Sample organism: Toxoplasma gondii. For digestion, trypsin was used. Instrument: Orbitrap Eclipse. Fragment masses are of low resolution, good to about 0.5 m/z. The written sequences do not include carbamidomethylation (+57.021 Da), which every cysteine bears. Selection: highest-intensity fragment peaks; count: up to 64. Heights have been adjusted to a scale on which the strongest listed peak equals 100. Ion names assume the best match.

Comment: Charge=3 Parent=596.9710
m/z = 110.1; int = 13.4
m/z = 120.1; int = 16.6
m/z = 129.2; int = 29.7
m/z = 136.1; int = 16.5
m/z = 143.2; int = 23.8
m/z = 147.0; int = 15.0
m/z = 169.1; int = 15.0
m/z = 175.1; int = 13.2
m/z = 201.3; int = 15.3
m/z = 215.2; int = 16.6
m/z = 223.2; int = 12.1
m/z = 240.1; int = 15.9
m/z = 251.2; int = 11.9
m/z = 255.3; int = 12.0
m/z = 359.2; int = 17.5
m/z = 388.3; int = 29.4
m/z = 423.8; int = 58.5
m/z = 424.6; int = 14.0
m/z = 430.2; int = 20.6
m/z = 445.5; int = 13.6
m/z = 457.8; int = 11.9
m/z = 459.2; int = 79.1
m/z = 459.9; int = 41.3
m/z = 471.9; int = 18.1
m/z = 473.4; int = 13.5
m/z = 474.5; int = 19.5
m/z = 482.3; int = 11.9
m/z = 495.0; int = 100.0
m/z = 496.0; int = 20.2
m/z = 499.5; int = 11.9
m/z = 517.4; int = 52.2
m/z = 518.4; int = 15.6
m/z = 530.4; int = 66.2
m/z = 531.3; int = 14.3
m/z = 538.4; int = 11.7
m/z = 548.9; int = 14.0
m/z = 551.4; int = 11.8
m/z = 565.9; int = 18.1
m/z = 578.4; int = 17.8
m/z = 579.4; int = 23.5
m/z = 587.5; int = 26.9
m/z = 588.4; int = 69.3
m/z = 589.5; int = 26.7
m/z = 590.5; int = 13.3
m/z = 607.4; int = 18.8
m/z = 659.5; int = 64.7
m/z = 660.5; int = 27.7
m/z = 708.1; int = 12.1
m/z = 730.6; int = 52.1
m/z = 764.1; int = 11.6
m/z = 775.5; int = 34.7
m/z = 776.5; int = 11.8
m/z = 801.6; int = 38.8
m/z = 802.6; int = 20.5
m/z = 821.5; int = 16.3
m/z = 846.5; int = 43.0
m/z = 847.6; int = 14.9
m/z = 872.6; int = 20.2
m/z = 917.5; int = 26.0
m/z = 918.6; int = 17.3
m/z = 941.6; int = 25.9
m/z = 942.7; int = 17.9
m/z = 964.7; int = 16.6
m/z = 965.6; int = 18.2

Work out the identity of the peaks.
129.2 (a1); 136.1 (imm Y); 255.3 (y2-NH3); 359.2 (y3); 388.3 (b7²⁺); 423.8 (b8²⁺); 430.2 (y4); 459.2 (b9²⁺); 495.0 (b10²⁺); 517.4 (y5); 518.4 (y5 isotope); 530.4 (b11²⁺); 565.9 (b12²⁺); 579.4 (a5); 588.4 (y6); 589.5 (y6 isotope); 607.4 (b5); 659.5 (y7); 660.5 (y7 isotope); 730.6 (y8); 775.5 (b7); 776.5 (b7 isotope); 801.6 (y9); 802.6 (y9 isotope); 846.5 (b8); 847.6 (b8 isotope); 872.6 (y10); 917.5 (b9); 918.6 (b9 isotope)

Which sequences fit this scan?
REGYTPAAAAAAAASASPR
Certainty: almost certain, 99%